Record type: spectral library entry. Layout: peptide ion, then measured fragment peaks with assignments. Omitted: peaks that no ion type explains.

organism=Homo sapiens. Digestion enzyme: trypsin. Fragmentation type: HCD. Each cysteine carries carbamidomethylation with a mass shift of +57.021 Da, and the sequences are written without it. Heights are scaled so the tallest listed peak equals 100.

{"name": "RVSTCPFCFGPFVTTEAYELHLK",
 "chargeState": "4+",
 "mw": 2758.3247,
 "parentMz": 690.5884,
 "ions": [[302.150, 8, "int. FGP"], [302.648, 3, "b5^2"], [344.198, 3, "int. PFV"], [365.129, 3, "int. CFG"], [397.256, 10, "y3"], [405.160, 3, "int. CPF"], [426.245, 3, "b4-H2O"], [444.258, 8, "b4"], [510.342, 8, "y4"], [576.290, 16, "a5"], [604.288, 100, "b5"], [609.251, 4, "int. PFCFG"], [639.382, 10, "y5"], [774.407, 8, "y13^2"], [802.441, 15, "y6"], [802.924, 7, "y14^2"], [820.412, 17, "a7"], [848.417, 36, "b7"], [873.479, 17, "y7"], [876.463, 7, "y15^2"], [947.470, 7, "y16-H2O^2"], [1002.520, 14, "y8"], [1008.440, 3, "b8"], [1103.574, 20, "y9"], [1204.620, 47, "y10"], [1303.683, 17, "y11"], [1547.821, 7, "y13"]]}
Probability correct: 0.99